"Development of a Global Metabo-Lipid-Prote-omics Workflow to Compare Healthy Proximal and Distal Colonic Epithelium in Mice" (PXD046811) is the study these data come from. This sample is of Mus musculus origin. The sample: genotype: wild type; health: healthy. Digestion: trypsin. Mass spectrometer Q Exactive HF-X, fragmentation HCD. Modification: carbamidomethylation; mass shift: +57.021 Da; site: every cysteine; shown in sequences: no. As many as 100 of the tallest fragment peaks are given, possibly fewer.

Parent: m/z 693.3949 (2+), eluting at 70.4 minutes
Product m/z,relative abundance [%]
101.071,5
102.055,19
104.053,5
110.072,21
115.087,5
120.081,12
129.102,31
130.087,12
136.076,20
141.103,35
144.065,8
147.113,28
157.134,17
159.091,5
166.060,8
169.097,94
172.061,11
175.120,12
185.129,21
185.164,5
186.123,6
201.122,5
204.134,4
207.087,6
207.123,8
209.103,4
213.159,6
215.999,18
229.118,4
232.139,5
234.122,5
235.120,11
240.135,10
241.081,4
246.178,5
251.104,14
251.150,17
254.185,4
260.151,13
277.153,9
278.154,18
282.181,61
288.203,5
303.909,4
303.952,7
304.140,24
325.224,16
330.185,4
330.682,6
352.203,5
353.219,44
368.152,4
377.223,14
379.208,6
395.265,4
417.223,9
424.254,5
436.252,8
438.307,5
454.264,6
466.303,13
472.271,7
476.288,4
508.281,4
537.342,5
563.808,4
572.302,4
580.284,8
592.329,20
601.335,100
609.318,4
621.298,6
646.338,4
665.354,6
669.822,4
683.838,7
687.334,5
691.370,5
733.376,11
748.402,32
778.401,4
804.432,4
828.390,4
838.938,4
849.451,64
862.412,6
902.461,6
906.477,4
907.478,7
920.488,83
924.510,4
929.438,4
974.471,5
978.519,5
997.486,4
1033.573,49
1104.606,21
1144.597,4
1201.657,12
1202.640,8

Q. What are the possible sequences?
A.
1. LAPALATGNTVVMK [high, 99%]

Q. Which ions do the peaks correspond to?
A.
- y1, 147.113
- y2, 278.154
- y3, 377.223
- y4, 476.288
- y7, 748.402
- y8, 849.451
- y9, 920.488
- y10, 1033.573
- y11, 1104.606
- y12, 1201.657
- y12++, 601.335
- b2, 185.129
- b3, 282.181
- b4, 353.219
- b5, 466.303
- b6, 537.342
- y1-H2O, 129.102
- y1-NH3, 130.087
- y10-H2O++, 508.281
- y12-H2O++, 592.329
- a2, 157.134
- a3, 254.185
- a4, 325.224
- a5, 438.307
- int AP-CO, 141.103
- int AP, 169.097
- int TV, 201.122
- int APA, 240.135
- int VVM, 330.185
- int PALAT, 454.264
- imm(M), 104.053

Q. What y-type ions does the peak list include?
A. y1, y2, y3, y4, y7, y8, y9, y10, y11 and y12.

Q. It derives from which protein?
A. Aldehyde dehydrogenase X, mitochondrial (Aldh1b1, Q9CZS1), residues 198 to 211.

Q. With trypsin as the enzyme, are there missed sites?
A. No missed cleavages.

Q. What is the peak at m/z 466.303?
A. m/z 466.303 = b5; the first 5 residues (LAPAL), charge 1+.